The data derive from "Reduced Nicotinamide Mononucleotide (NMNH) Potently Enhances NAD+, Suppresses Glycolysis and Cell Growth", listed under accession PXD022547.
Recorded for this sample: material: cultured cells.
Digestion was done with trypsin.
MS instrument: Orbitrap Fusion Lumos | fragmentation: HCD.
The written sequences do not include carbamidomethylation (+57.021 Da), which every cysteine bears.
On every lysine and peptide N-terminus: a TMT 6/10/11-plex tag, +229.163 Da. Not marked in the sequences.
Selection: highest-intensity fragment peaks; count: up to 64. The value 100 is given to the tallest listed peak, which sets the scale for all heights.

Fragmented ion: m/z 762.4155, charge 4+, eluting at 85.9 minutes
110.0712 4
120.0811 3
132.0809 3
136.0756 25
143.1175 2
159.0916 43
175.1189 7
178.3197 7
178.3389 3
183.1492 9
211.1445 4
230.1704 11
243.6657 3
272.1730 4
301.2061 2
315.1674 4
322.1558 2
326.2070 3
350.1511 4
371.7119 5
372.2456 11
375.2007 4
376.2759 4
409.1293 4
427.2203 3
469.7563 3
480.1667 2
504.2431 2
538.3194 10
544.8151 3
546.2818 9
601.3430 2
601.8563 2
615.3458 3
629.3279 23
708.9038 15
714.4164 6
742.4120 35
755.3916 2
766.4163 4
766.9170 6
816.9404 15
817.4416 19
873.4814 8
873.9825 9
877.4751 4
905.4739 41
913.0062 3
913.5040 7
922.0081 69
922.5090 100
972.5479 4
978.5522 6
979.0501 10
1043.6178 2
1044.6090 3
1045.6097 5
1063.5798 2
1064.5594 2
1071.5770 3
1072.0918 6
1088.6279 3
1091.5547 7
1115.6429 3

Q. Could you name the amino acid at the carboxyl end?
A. Arginine, R.

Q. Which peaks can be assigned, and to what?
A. {"y14++ isotope": 922.5090, "y14++": 922.0081, "imm(W)": 159.0916, "b6+": 905.4739, "b5+": 742.4120, "imm(Y)": 136.0756, "b4+": 629.3279, "y12++ isotope": 817.4416, "y12++": 816.9404, "y10++": 708.9038, "b2+": 372.2456, "cleaved tag": 230.1704, "y15++ isotope": 979.0501, "y13++ isotope": 873.9825, "int LP-CO": 183.1492, "y13++": 873.4814, "y1+": 175.1189, "y14-NH3++": 913.5040, "b7+": 1091.5547, "y11++ isotope": 766.9170, "y15++": 978.5522, "a5+": 714.4164, "int YW": 350.1511, "a6+": 877.4751, "int LP": 211.1445, "y11++": 766.4163, "y3+": 375.2007, "y7+": 1088.6279, "y7++": 544.8151, "y14-H2O++": 913.0062, "int PLTD": 427.2203, "y4+": 504.2431, "int YW-CO": 322.1558, "b1+": 301.2061}

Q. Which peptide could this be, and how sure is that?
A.
  AAPCIYWLPLTDSQIVQKEAER	99%

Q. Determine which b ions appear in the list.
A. b1, b2, b4, b5, b6 and b7.